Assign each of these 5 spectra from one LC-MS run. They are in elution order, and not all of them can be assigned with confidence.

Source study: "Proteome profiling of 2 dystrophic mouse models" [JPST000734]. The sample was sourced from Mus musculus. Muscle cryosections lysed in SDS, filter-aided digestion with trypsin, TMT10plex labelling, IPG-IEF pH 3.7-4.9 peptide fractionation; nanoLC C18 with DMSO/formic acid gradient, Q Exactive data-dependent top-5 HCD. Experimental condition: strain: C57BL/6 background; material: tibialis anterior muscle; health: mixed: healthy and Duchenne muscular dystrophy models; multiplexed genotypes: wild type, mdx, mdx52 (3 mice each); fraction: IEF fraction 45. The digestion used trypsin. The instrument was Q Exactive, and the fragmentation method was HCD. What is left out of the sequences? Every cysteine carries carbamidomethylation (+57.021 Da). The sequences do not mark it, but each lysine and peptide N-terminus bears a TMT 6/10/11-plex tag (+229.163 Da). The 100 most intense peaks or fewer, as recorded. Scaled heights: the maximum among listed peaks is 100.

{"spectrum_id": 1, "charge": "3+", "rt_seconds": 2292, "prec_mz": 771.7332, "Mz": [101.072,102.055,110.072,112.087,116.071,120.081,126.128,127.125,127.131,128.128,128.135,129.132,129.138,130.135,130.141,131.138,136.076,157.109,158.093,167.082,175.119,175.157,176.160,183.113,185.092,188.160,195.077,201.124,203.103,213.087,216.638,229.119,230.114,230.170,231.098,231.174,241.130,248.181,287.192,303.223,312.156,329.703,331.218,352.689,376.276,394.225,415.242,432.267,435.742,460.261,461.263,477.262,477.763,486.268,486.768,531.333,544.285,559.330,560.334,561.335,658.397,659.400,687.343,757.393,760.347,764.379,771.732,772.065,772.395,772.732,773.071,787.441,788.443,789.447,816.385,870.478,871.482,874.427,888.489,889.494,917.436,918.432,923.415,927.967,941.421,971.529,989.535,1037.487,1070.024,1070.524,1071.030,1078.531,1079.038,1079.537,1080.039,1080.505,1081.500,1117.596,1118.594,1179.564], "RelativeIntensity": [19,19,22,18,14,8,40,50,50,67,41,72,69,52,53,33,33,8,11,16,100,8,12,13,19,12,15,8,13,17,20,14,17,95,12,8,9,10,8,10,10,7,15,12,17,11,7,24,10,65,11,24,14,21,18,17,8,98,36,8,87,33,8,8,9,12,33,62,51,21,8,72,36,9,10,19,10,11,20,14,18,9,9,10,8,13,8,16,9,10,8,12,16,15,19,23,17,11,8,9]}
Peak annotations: y1 +R at 175.119, y3 +TR at 432.267, y3++ at 216.638, y5++ +E(me)E at 352.689, b1 +T at 331.218, b2 +E at 460.261, b3 +V at 559.330, b4 +V at 658.397, b5 +E at 787.441, b6 +T at 888.489, b7 +T at 989.535, b8 +Q at 1117.596, y1-H2O at 157.109, y1-NH3 at 158.093, y3-NH3 at 415.242, y4-NH3 at 544.285, y5-NH3 at 687.343, y6-NH3 at 816.385, y7-NH3 at 917.436, y8-NH3 at 1080.505, y9-NH3 at 1179.564, b6-H2O at 870.478, b7-H2O at 971.529, a1 at 303.223, a3 at 531.333, prec+++ at 771.732, internal-TT-H2O at 185.092, internal-EV-CO at 201.124, internal-TT at 203.103, internal-ET-H2O at 213.087, internal-EV at 229.119, internal-TQ at 230.114, internal-ET at 231.098, imm Q at 101.072, imm E at 102.055, imm R-NH3 at 112.087, imm Y at 136.076, whole tag at 230.170, reporter at 126.128, reporter at 127.125, reporter at 127.131, reporter at 128.128, reporter at 128.135, reporter at 129.132, reporter at 129.138, reporter at 130.135, reporter at 130.141, reporter at 131.138, whole tag M+1 at 231.174, b2 M+1 at 461.263, b3 M+1 at 560.334, b3 M+2 at 561.335, b4 M+1 at 659.400, prec+++ M+1 at 772.065, prec+++ M+2 at 772.395, prec+++ M+3 at 772.732, b5 M+1 at 788.443, b5 M+2 at 789.447, b6-H2O M+1 at 871.482, b6 M+1 at 889.494, y7-NH3 M+1 at 918.432, y8-NH3 M+1 at 1081.500, b8 M+1 at 1118.594
Peptide matches: {"TEVVETTQVYTEE(me)ETRR": "medium, 75%", "TEVVETTQVYTEEE(me)TRR": "very low, 10%"}

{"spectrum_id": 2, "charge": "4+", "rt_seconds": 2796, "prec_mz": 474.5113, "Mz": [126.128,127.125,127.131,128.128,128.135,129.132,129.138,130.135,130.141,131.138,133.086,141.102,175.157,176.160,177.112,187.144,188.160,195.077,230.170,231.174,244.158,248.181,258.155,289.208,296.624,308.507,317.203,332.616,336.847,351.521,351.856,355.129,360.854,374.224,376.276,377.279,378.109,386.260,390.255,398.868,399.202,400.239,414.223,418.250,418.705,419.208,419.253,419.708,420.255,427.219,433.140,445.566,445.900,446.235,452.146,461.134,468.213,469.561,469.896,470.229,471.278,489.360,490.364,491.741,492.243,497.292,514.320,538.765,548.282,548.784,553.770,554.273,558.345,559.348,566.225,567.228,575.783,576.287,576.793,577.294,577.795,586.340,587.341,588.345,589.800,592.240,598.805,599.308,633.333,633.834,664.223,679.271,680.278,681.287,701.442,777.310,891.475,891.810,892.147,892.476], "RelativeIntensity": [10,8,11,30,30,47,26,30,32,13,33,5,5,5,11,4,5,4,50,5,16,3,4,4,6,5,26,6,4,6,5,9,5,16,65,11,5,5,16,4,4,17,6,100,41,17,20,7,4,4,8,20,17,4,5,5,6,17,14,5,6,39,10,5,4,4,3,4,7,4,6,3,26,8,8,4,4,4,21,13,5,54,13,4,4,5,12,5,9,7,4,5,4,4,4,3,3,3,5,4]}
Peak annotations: y1 +K at 376.276, y2 +I at 489.360, y5++ +NPD(ca) at 427.219, y6++ +E at 491.741, y7++ +L at 548.282, y8++ +T at 598.805, b1 +S at 317.203, b2 +T at 418.250, b4 +PA at 586.340, y5-NH3++ at 418.705, y8-H2O++ at 589.800, b2-H2O at 400.239, b3-H2O at 497.292, a1 at 289.208, a2 at 390.255, a4 at 558.345, whole tag at 230.170, reporter at 126.128, reporter at 127.125, reporter at 127.131, reporter at 128.128, reporter at 128.135, reporter at 129.132, reporter at 129.138, reporter at 130.135, reporter at 130.141, reporter at 131.138, whole tag M+1 at 231.174, y1 M+1 at 377.279, y5-NH3++ M+1 at 419.208, b2 M+1 at 419.253, y5-NH3++ M+2 at 419.708, b2 M+2 at 420.255, y2 M+1 at 490.364, y6++ M+1 at 492.243, y7++ M+1 at 548.784, a4 M+1 at 559.348, b4 M+1 at 587.341, b4 M+2 at 588.345, y8++ M+1 at 599.308
Peptide matches: {"STPAITLENPDIK with a calcium ion in place of two protons (+37.947 Da); the site is not settled": "fairly high, 90%"}

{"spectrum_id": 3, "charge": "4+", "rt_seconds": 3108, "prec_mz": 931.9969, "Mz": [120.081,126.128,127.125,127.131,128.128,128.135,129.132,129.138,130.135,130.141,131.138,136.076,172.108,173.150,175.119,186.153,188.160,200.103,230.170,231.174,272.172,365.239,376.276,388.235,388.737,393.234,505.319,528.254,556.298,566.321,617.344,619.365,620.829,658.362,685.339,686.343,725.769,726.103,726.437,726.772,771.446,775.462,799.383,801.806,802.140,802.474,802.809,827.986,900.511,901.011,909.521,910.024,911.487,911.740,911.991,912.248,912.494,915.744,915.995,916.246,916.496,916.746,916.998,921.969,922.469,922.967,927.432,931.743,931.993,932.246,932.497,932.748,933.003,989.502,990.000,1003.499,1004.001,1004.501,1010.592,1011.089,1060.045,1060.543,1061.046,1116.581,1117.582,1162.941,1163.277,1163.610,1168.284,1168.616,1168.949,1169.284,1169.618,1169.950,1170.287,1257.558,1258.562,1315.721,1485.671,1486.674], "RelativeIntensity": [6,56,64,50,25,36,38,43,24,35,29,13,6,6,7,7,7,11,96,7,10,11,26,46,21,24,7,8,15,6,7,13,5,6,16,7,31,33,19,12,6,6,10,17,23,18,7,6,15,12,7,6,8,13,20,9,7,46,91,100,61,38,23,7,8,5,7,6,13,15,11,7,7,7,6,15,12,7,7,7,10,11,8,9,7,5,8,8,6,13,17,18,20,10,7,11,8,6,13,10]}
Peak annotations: y1 +K at 376.276, y2 +E at 505.319, y3 +N at 619.365, y4 +R at 775.462, y4++ at 388.235, y7++ +LQD at 566.321, b1 +Y at 393.234, b2 +Y at 556.298, b3 +E at 685.339, b4 +N at 799.383, b8 at 1257.558, b10 +LD at 1485.671, b11++ +K at 921.969, b12++ +Y at 1003.499, b13++ +I at 1060.045, b14++ +I at 1116.581, y9-CH4SO at 1315.721, a1 at 365.239, prec-CH4SO++++ at 915.744, prec++++ at 931.743, imm Y at 136.076, whole tag at 230.170, reporter at 126.128, reporter at 127.125, reporter at 127.131, reporter at 128.128, reporter at 128.135, reporter at 129.132, reporter at 129.138, reporter at 130.135, reporter at 130.141, reporter at 131.138, whole tag M+1 at 231.174, y4++ M+1 at 388.737, b3 M+1 at 686.343, prec-CH4SO++++ M+1 at 915.995, prec-CH4SO++++ M+2 at 916.246, prec-CH4SO++++ M+3 at 916.496, b11++ M+1 at 922.469, b11++ M+2 at 922.967, prec++++ M+1 at 931.993, prec++++ M+2 at 932.246, prec++++ M+3 at 932.497, b12++ M+1 at 1004.001, b12++ M+2 at 1004.501, b13++ M+1 at 1060.543, b13++ M+2 at 1061.046, b8 M+1 at 1258.562, b10 M+1 at 1486.674
Peptide matches: {"YYENQQSDLDKYIILM(ox)TLQDRNEK with an M+1 precursor": "high, 99%"}

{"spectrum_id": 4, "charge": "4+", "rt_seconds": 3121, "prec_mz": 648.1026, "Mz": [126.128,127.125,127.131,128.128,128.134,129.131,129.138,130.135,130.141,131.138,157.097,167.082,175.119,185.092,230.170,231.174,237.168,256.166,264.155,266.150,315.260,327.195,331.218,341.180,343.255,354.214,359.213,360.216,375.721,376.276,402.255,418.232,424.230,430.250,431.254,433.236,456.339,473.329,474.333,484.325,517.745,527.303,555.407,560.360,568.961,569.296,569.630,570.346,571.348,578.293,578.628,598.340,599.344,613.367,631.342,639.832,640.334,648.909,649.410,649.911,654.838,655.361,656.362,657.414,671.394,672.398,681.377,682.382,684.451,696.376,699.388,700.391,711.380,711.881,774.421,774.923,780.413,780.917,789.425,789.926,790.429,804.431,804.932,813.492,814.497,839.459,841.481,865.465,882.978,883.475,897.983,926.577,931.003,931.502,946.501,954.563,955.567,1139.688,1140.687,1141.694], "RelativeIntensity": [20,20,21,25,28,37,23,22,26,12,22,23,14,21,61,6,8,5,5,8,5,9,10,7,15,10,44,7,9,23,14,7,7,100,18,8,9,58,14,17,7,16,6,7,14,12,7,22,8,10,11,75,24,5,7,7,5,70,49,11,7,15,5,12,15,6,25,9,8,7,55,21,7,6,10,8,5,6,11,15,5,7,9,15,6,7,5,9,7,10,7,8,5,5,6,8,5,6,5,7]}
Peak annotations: y1 +K at 376.276, y2 +P at 473.329, y2++ at 237.168, y3 +S at 560.360, y4 +P at 657.414, y14++ at 804.431, b1 +E at 359.213, b2 +A at 430.250, b3 +P at 527.303, b4 +A at 598.340, b5 +T at 699.388, b7 +PS at 883.475, b5-H2O at 681.377, b7-H2O at 865.465, a1 at 331.218, a2 at 402.255, a4 at 570.346, a5 at 671.394, internal-VG at 157.097, internal-PS-H2O at 167.082, internal-PS at 185.092, internal-VGV at 256.166, internal-APAT at 341.180, whole tag at 230.170, reporter at 126.128, reporter at 127.125, reporter at 127.131, reporter at 128.128, reporter at 128.134, reporter at 129.131, reporter at 129.138, reporter at 130.135, reporter at 130.141, reporter at 131.138, whole tag M+1 at 231.174, b1 M+1 at 360.216, b2 M+1 at 431.254, y2 M+1 at 474.333, a4 M+1 at 571.348, b4 M+1 at 599.344, a5 M+1 at 672.398, b5-H2O M+1 at 682.382, b5 M+1 at 700.391, y14++ M+1 at 804.932
Peptide matches: {"EAPATPSVGVIAVSGEISPSPK with a calcium ion in place of two protons (+37.947 Da) (unlocalised)": "fairly high, 90%"}

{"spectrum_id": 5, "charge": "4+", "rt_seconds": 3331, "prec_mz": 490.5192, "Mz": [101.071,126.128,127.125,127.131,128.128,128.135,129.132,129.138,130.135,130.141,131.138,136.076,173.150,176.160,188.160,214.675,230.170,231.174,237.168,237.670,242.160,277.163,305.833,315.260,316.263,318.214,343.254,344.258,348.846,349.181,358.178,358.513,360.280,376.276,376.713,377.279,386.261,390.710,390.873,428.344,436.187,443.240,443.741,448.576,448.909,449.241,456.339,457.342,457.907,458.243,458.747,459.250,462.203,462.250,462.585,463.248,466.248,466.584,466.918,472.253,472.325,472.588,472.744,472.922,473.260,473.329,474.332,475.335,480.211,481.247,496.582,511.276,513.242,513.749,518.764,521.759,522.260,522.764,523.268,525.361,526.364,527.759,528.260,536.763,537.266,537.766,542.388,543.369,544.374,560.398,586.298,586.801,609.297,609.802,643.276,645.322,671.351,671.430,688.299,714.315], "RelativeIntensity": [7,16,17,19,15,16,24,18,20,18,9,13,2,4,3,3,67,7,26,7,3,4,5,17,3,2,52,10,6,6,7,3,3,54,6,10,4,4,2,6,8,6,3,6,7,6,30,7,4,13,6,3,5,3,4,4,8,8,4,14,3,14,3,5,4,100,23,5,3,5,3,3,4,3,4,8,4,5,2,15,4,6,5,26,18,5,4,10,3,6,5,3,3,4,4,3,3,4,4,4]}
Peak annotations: y1 +K at 376.276, y2 +P at 473.329, y2++ at 237.168, y8++ at 609.297, b1 +L at 343.254, b2 +I at 456.339, b3 +S at 543.369, b4 +Q at 671.430, y7-H2O++ at 518.764, b3-H2O at 525.361, a1 at 315.260, a2 at 428.344, imm Q at 101.071, imm Y at 136.076, whole tag at 230.170, reporter at 126.128, reporter at 127.125, reporter at 127.131, reporter at 128.128, reporter at 128.135, reporter at 129.132, reporter at 129.138, reporter at 130.135, reporter at 130.141, reporter at 131.138, whole tag M+1 at 231.174, y2++ M+1 at 237.670, a1 M+1 at 316.263, b1 M+1 at 344.258, y1 M+1 at 377.279, b2 M+1 at 457.342, y2 M+1 at 474.332, y2 M+2 at 475.335, b3-H2O M+1 at 526.364, b3 M+1 at 544.374, y8++ M+1 at 609.802
Peptide matches: {"LISQAYEVLSDPK and a calcium ion in place of two protons (+37.947 Da), position not fixed by the fragments": "fairly high, 90%"}